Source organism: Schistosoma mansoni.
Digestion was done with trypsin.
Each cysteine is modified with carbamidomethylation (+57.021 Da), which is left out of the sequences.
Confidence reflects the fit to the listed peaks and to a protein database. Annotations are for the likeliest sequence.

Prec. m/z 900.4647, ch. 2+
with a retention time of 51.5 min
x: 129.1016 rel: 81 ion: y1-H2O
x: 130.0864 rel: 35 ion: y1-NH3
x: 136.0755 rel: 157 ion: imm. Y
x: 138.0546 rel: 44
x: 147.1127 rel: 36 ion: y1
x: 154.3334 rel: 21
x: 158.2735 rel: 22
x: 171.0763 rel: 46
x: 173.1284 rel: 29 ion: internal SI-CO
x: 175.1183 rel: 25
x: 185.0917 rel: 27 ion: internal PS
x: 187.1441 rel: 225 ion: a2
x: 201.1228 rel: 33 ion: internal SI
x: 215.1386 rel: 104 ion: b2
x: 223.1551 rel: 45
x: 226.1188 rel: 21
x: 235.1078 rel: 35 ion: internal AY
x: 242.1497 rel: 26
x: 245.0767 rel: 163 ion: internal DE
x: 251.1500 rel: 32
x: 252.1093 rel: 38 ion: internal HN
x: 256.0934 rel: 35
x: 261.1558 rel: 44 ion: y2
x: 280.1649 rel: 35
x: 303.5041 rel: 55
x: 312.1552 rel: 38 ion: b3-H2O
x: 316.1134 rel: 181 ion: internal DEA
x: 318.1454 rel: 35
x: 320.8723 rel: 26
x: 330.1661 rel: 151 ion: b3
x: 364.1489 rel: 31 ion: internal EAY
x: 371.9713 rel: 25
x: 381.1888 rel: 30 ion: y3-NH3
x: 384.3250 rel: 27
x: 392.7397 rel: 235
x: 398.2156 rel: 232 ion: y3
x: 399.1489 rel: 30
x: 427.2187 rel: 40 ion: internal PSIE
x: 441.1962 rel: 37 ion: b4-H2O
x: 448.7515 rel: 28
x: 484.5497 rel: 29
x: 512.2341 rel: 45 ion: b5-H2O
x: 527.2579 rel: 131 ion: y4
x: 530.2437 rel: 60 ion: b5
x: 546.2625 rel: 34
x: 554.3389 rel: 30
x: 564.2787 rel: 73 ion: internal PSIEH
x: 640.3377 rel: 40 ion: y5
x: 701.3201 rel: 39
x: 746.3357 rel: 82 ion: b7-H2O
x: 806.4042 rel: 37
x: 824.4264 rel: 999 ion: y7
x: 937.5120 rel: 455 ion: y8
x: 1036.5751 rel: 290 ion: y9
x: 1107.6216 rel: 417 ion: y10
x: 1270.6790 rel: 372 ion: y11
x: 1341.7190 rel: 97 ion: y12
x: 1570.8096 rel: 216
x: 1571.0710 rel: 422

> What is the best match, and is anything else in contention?
TLDEAYAVLPSIEHNK
Probability correct: 99%
Runners-up: nothing close

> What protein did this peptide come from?
Pentatricopeptide repeat-containing protein (A0A3Q0KQE9), residues 228 to 243 (other genes whose proteins hold it: 1).

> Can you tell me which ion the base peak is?
Assignment for m/z 824.4264: y7, i.e. the last 7 residues (PSIEHNK), charge 1+.

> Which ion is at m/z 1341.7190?
The peak at m/z 1341.7190 belongs to y12, i.e. the last 12 residues (AYAVLPSIEHNK), charge 1+.